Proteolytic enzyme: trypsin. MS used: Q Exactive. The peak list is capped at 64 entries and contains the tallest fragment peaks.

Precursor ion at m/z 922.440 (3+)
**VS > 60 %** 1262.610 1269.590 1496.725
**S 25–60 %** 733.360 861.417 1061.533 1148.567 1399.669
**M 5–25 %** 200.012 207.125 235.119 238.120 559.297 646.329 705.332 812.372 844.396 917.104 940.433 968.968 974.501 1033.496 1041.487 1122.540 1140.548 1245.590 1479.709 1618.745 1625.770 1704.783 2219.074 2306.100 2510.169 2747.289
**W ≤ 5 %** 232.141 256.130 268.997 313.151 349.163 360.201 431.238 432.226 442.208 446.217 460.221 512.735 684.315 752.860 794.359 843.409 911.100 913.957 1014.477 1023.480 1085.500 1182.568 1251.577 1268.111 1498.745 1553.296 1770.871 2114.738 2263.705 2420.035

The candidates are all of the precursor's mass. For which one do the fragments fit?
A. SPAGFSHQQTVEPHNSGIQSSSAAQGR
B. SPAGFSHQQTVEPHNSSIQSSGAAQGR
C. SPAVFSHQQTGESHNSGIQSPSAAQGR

B. How many b and y ions match? 23 for A, 27 for B and 9 for C.

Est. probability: 99%
Fragment ions:
y2 +GR	232.14
y3 +Q	360.20
y4 +A	431.24
y6 +GA	559.30
y7 +S	646.33
y8 +S	733.36
y9 +Q	861.42
y10 +I	974.50
y11 +S	1061.53
y12 +S	1148.57
y13 +N	1262.61
y14 +H	1399.67
y15 +P	1496.73
y16 +E	1625.77
y21	2219.07
y22 +S	2306.10
y24 +GF	2510.17
b3 +SPA	256.13
b4 +G	313.15
b5 +F	460.22
b7 +SH	684.32
b8 +Q	812.37
b9 +Q	940.43
b10 +T	1041.49
b11 +V	1140.55
b12 +E	1269.59
b16	1704.78
y9-H2O	843.41
y9-NH3	844.40
y13-NH3	1245.59
y15-NH3	1479.71
y19-NH3^2	968.97
b3-H2O	238.12
b5-H2O	442.21
b8-H2O	794.36
b10-H2O	1023.48
b10-NH3^2	512.74
b11-H2O	1122.54
b12-H2O	1251.58
a5	432.23
internal PH-CO	207.13
internal PH	235.12
internal PHN	349.16